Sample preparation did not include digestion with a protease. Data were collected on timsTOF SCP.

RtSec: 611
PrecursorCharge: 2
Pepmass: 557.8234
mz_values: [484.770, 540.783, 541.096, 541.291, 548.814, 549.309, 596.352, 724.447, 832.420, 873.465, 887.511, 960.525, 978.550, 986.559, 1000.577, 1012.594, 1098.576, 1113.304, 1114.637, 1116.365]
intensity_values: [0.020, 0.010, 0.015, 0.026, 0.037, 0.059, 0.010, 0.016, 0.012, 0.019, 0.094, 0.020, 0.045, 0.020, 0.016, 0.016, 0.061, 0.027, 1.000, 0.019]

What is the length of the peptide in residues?
9 residues.

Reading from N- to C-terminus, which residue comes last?
K, that is, lysine.

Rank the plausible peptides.
NIYKNVVHK (prob. 0.99)

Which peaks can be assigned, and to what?
484.770 b8 2+; 548.814 prec-H2O 2+; 549.309 prec-NH3 2+; 596.352 y5; 724.447 y6; 887.511 y7; 1114.637 prec